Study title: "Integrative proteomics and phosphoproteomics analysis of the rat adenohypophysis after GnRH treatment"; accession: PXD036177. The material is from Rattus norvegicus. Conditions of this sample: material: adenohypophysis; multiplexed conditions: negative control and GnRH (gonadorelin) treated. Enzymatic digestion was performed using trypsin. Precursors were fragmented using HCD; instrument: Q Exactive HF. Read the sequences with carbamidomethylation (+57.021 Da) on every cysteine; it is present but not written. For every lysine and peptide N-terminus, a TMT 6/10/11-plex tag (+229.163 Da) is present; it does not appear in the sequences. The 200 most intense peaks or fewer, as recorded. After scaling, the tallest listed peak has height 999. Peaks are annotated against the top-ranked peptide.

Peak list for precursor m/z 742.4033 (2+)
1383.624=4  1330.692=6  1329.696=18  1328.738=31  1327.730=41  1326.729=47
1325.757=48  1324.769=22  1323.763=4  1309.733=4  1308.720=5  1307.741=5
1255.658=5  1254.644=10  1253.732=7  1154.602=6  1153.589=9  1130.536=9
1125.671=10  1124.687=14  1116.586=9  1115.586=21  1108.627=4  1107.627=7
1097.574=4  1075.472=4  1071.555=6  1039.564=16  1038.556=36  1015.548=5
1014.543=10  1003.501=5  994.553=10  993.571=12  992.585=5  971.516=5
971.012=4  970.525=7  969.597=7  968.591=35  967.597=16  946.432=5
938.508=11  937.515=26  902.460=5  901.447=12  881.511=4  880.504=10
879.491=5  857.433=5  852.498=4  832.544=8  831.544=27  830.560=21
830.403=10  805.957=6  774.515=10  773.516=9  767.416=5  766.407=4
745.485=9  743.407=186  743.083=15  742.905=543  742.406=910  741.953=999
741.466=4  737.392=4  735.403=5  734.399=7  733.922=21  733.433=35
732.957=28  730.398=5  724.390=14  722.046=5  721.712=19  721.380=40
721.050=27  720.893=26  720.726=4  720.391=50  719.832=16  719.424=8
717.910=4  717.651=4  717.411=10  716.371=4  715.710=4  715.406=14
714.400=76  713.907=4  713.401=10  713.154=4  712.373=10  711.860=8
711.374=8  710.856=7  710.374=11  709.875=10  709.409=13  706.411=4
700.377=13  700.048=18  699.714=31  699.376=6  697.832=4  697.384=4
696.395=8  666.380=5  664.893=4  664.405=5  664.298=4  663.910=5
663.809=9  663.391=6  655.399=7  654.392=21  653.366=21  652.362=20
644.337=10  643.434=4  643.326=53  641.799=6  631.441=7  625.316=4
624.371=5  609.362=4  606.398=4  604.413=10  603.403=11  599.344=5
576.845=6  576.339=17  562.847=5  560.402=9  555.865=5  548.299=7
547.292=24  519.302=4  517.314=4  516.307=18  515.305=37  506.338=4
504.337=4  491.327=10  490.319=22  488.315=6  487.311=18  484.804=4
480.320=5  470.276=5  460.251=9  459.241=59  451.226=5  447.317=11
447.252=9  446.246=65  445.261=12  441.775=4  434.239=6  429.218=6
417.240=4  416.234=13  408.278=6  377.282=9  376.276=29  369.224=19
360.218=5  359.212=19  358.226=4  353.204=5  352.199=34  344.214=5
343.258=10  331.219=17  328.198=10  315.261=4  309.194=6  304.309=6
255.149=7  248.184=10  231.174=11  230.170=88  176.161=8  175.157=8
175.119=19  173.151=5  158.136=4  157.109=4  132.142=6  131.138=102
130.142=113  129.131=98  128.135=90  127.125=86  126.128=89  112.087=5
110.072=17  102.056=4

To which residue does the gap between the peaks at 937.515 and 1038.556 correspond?
The step is 101.041; threonine (T) has residue mass 101.048 and matches it.

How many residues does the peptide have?
Number of residues: 12.

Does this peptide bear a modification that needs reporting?
Modifications to report: none.

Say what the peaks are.
102.056 immonium E; 112.087 immonium R-NH3; 126.128 reporter; 127.125 reporter; 128.135 reporter; 129.131 reporter; 130.142 reporter; 131.138 reporter; 132.142 reporter iso1; 157.109 y1-H2O; 175.119 y1; 230.170 intact tag; 231.174 intact tag iso1; 255.149 y2-NH3; 331.219 b1; 352.199 y3-NH3; 353.204 y3-NH3 iso1; 369.224 y3; 446.246 b2; 447.252 b2 iso1; 460.251 y9-H2O++; 470.276 y4; 519.302 a3; 547.292 b3; 548.299 b3 iso1; 654.392 y6; 655.399 y6 iso1; 742.406 prec++; 742.905 prec++ iso1; 743.407 prec++ iso2; 766.407 y7-NH3; 830.403 b6; 901.447 b7; 937.515 y9; 1014.543 b8; 1015.548 b8 iso1; 1038.556 y10; 1039.564 y10 iso1; 1097.574 b9-H2O; 1115.586 b9; 1116.586 b9 iso1; 1153.589 y11; 1154.602 y11 iso1

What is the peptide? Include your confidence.
TDTPGEAITPPR [99%]

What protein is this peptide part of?
LRP chaperone MESD (Mesd, Q5U2R7), residues 30 to 41.

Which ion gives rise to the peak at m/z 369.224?
It is y3 at m/z 369.224: the last 3 residues (PPR), charge 1+.

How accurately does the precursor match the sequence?
The calculated m/z equals 742.4013; accordingly, the error equals +2.7 ppm.

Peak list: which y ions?
y1, y3, y4, y6, y9, y10 and y11.